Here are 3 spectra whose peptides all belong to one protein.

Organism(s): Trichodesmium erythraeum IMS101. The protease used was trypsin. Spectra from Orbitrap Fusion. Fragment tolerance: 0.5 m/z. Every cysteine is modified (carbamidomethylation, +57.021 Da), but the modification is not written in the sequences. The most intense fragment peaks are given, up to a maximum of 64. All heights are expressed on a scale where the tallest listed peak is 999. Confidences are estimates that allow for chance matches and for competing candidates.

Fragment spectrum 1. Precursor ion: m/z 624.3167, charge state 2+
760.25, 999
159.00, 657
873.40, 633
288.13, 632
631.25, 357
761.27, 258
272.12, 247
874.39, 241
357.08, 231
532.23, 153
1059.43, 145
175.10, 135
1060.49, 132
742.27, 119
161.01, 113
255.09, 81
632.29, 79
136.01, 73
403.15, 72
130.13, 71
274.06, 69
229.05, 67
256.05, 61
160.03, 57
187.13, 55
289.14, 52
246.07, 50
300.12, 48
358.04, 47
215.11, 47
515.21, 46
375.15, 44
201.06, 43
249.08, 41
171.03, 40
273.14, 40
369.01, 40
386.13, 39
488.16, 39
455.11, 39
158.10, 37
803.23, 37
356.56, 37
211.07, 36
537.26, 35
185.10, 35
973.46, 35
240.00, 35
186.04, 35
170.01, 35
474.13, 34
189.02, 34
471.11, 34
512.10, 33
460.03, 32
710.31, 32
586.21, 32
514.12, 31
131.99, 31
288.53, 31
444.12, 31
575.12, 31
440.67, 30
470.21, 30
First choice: TSWIEVEDLR, 99%
Assigned peaks: y1+ +R (175.10), y2+ +L (288.13), y3+ +D (403.15), y4+ +E (532.23), y5+ +V (631.25), y6+ +E (760.25), y7+ +I (873.40), y8+ +W (1059.43), b2+ +TS (189.02), b3+ +W (375.15), b4+ +I (488.16), y1-NH3+ (158.10), y3-NH3+ (386.13), y4-H2O+ (514.12), y4-NH3+ (515.21), y6-H2O+ (742.27), b2-H2O+ (171.03), b3-H2O+ (357.08), b4-H2O+ (470.21), a2+ (161.01), W immonium (159.00), b3-H2O+ 13C (358.04), y5+ 13C (632.29), y6+ 13C (761.27), y7+ 13C (874.39)

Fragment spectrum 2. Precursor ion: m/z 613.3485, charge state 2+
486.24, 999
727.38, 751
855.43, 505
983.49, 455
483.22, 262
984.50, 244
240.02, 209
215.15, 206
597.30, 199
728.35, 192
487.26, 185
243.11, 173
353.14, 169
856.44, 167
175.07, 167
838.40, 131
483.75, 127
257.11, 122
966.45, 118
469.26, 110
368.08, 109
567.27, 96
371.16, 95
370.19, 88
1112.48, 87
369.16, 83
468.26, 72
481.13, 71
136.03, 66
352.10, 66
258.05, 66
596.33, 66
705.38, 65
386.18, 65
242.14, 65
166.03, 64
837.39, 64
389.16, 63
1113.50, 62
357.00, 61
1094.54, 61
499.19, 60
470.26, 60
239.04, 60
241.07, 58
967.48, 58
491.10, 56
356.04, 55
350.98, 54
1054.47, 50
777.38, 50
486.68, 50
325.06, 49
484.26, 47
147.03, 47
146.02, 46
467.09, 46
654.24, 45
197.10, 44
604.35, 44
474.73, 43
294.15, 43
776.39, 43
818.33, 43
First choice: IEQQLQPTIR, 99%
Assigned peaks: y1+ +R (175.07), y3+ +TI (389.16), y4+ +P (486.24), y6+ +LQ (727.38), y7+ +Q (855.43), y8+ +Q (983.49), y9+ +E (1112.48), b2+ +IE (243.11), b3+ +Q (371.16), b4+ +Q (499.19), y4-H2O+ (468.26), y4-NH3+ (469.26), y5-H2O+ (596.33), y5-NH3+ (597.30), y7-NH3+ (838.40), y8-NH3+ (966.45), y8-H2O++ (483.22), y9-H2O+ (1094.54), b3-H2O+ (353.14), b4-H2O+ (481.13), a2+ (215.15), prec-H2O++ (604.35), y6+ 13C (728.35), y7+ 13C (856.44), y8-NH3+ 13C (967.48), y8+ 13C (984.50), y9+ 13C (1113.50)

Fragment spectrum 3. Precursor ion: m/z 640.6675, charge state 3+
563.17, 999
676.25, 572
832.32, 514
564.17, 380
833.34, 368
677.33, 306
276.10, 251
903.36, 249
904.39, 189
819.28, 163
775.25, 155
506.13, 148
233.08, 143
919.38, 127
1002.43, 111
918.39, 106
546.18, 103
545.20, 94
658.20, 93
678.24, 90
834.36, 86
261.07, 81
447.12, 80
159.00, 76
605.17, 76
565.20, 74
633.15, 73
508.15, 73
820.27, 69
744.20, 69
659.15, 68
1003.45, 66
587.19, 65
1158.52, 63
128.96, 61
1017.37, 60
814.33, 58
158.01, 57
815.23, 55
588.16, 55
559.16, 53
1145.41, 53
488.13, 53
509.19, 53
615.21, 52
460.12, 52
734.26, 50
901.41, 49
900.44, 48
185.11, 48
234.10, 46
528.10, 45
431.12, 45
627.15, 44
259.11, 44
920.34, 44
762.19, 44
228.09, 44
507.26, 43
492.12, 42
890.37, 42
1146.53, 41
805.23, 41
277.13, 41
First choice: FLADWEGVVAGVIGTETR, 99%
Assigned peaks: y2+ +TR (276.10), y4+ +TE (506.13), y5+ +G (563.17), y6+ +I (676.25), y7+ +V (775.25), y8+ +G (832.32), y9+ +A (903.36), y10+ +V (1002.43), y12+ +GV (1158.52), b2+ +FL (261.07), b4+ +AD (447.12), b5+ +W (633.15), b6+ +E (762.19), b7+ +G (819.28), b8+ +V (918.39), b9+ +V (1017.37), b11+ +AG (1145.41), y1-NH3+ (158.01), y2-NH3+ (259.11), y4-H2O+ (488.13), y5-NH3+ (546.18), y6-H2O+ (658.20), b5-H2O+ (615.21), b6-H2O+ (744.20), a2+ (233.08), a5+ (605.17), a6+ (734.26), a8+ (890.37), y5-H2O+ or b10++ (545.20), W immonium (159.00), y4+ 13C (507.26), y5+ 13C (564.17), y6+ 13C (677.33), b7+ 13C (820.27), y10+ 13C (1003.45), b11+ 13C (1146.53)

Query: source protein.
Beta-ketoacyl synthase (Tery_3819, Q10Y11).